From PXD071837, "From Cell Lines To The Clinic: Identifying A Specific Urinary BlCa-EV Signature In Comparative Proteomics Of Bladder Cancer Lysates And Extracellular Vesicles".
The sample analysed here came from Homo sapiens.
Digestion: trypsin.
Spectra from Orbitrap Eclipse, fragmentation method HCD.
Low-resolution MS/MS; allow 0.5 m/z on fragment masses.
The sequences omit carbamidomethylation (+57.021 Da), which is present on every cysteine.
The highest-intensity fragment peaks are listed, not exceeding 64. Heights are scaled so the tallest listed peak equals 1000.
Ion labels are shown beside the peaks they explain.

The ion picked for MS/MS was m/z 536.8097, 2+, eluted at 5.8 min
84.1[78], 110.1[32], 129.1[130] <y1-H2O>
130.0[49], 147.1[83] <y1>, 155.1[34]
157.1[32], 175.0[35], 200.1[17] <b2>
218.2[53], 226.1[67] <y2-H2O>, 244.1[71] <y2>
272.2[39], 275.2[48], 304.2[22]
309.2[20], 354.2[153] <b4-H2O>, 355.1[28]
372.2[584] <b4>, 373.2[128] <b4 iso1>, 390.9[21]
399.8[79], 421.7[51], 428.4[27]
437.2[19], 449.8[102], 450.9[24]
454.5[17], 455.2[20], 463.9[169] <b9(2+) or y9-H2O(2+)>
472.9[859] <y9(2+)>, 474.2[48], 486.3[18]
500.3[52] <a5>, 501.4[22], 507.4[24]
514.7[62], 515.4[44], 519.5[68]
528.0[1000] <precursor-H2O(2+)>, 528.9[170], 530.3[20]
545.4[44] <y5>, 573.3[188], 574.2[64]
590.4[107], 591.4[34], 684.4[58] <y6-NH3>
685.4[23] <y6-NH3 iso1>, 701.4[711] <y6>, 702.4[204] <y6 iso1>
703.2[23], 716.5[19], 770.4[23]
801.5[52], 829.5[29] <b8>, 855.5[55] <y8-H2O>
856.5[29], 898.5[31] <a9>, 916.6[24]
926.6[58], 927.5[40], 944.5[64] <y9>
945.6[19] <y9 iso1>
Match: QATARTVTPK [high, 85%] or KLEEQARAK [very low, 5%]
Modifications: none
Molecular formula: C45H81N15O15
Calculated monoisotopic mass: 1071.6037 Da
Precursor error: +1.1 ppm
Explained intensity: 70%
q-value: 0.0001
Species: Homo sapiens